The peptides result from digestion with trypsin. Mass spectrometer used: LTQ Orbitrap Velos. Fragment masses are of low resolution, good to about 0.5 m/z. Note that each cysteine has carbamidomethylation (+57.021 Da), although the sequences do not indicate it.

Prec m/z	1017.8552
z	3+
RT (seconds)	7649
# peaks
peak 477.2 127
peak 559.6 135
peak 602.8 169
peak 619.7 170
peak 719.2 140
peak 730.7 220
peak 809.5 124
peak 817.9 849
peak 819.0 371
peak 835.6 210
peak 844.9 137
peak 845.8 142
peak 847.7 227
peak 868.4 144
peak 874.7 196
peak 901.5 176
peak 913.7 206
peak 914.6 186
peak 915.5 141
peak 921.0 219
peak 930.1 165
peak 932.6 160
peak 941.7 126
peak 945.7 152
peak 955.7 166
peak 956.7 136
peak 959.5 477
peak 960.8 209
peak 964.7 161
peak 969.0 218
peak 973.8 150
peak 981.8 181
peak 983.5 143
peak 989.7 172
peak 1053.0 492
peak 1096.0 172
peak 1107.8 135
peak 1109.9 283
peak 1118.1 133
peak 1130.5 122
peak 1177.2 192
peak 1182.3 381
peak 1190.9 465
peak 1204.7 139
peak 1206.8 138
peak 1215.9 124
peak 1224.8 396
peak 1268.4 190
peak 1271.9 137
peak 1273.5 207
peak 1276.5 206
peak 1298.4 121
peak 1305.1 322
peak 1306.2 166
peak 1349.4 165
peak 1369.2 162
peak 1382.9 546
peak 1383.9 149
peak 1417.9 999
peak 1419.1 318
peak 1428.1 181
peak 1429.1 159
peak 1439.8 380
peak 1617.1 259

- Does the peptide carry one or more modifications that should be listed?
  Nope.

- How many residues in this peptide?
  Its length is 27 residues.

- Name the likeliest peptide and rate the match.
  {"SLDDGALYIVEQIPTLVEYSDQTNVLR": "firm, 99%"}

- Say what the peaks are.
    559.6 b6+
  719.2 y12++
  730.7 y6+
  817.9 y14++
  835.6 b8+
  845.8 y7+
  874.7 y15++
  932.6 y8+
  1053.0 y18++
  1190.9 y20++
  1206.8 y10-H2O+
  1224.8 y10+
  1276.5 b23++
  1382.9 b25++
  1417.9 b13+
  1419.1 b13+ isotope